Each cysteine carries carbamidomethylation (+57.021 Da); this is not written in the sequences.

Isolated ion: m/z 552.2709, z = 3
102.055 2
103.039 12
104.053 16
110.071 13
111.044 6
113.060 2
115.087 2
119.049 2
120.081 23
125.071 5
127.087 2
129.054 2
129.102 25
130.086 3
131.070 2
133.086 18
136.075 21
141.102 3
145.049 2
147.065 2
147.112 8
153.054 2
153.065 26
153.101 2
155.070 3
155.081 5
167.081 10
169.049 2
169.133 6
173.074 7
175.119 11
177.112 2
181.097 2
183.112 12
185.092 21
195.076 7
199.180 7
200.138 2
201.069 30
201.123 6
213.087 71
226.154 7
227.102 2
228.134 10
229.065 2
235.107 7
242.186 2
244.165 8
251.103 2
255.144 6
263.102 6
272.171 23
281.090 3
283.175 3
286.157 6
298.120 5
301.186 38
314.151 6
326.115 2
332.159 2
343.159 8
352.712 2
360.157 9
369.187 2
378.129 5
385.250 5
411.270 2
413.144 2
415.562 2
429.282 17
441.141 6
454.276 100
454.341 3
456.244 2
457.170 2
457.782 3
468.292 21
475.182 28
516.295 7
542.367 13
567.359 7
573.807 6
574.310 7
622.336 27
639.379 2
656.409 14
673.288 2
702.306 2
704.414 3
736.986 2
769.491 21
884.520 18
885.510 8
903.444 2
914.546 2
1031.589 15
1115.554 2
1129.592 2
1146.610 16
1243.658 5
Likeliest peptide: IS(+79.97)MPDFDLNLKGPK
Posterior probability: 99%
Could also be: none found
Modifications: phosphorylation on S2; Chemical formula: C71H116N17O24PS; Cleavages seen: 12 of 13; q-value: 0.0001; Protein: Neuroblast differentiation-associated protein AHNAK (AHNAK, Q09666); Residues: 3671-3684; Taxon: Homo sapiens; Stretches of unproven order: I1-S2
Peak identities: {"y1": 147.112, "y2": 244.165, "y3": 301.186, "y4": 429.282, "y5": 542.367, "y6": 656.409, "y7": 769.491, "y7^2+": 385.250, "y8": 884.520, "y9": 1031.589, "y9^2+": 516.295, "y10": 1146.610, "y10^2+": 573.807, "y11": 1243.658, "y11^2+": 622.336, "b2": 281.090, "y1-H2O": 129.102, "y1-NH3": 130.086, "y2-H2O": 226.154, "y3-H2O": 283.175, "y4-H2O": 411.270, "y6-NH3": 639.379, "y10-NH3": 1129.592, "b2-H3PO4": 183.112, "b3-H3PO4": 314.151, "DLN internal": 343.159, "PDF internal": 360.157, "DFD internal": 378.129, "DLNL internal": 456.244, "PDFD internal": 475.182, "PDFDLN internal": 702.306, "imm. M": 104.053, "imm. F": 120.081, "y10^2+ isotope": 574.310}

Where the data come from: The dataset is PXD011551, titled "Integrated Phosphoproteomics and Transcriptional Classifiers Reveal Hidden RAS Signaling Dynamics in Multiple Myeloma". Origin (species): Homo sapiens. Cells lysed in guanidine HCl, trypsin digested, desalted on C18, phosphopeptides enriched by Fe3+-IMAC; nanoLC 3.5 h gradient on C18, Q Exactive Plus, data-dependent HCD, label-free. The sample: health: multiple myeloma; strain: AMO-1; extract: phosphopeptide enrichment (Fe3+-IMAC). Enzymatic digestion was performed using trypsin. Fragmentation: HCD; instrument: Q Exactive Plus.